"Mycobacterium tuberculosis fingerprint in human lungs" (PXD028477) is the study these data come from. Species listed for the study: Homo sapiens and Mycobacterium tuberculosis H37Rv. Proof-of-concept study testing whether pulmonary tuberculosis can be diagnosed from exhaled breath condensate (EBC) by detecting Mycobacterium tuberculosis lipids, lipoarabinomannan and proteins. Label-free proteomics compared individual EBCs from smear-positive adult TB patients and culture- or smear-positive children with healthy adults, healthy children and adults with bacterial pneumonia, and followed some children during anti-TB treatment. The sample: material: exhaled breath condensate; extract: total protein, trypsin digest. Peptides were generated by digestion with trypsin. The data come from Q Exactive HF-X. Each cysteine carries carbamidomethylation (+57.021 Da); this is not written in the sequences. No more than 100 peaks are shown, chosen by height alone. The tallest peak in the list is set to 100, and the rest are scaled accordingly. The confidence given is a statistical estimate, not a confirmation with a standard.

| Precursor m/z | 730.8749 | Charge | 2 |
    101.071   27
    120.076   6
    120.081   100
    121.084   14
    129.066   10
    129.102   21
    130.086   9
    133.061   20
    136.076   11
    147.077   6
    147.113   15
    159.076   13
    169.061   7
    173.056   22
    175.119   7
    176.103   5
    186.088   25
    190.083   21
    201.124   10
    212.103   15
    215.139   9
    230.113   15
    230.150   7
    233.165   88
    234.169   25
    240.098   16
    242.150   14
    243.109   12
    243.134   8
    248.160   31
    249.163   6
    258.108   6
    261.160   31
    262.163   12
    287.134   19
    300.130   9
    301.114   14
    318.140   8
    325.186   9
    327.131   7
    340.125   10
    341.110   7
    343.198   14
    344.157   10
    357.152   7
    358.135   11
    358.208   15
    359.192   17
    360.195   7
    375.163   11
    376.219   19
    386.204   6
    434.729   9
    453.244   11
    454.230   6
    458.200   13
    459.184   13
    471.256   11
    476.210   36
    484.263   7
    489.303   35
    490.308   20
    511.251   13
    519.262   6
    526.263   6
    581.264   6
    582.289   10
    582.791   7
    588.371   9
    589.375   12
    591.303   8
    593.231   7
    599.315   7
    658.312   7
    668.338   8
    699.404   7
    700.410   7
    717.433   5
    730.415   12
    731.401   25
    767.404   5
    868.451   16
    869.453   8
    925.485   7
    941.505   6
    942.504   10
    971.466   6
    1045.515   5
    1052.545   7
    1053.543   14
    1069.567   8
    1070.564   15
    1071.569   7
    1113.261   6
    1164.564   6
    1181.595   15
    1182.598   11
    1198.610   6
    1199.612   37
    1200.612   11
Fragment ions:
133.061 y1+ +N
190.083 y2+ +G
318.140 y3+ +Q
375.163 y4+ +G
476.210 y5+ +T
230.113 b2+ +QT
343.198 b3+ +L
471.256 b4+ +Q
599.315 b6+ +GA
173.056 y2-NH3+
300.130 y3-H2O+
301.114 y3-NH3+
357.152 y4-H2O+
358.135 y4-NH3+
458.200 y5-H2O+
459.184 y5-NH3+
658.312 y7-H2O+
212.103 b2-H2O+
325.186 b3-H2O+
453.244 b4-H2O+
454.230 b4-NH3+
511.251 b5-NH3+
582.289 b6-NH3+
668.338 b7-H2O+
767.404 b8-H2O+
868.451 b9-H2O+
101.071 a1+
243.109 internal GQG
287.134 internal TGQ
344.157 internal QGAS
359.192 internal ASVT
386.204 internal VTGQ
360.195 internal ASVT 13C
869.453 b9-H2O+ 13C
Call: QTLQGASVTVTGQGN (prob. 0.99)
PTMs: none
Formula: C59H101N19O24
Calculated monoisotopic mass: 1459.7267 Da
Error: +5.9 ppm
Matched intensity: 32%
Observed mass: 1459.735 Da
Specificity: one end was not made by the enzyme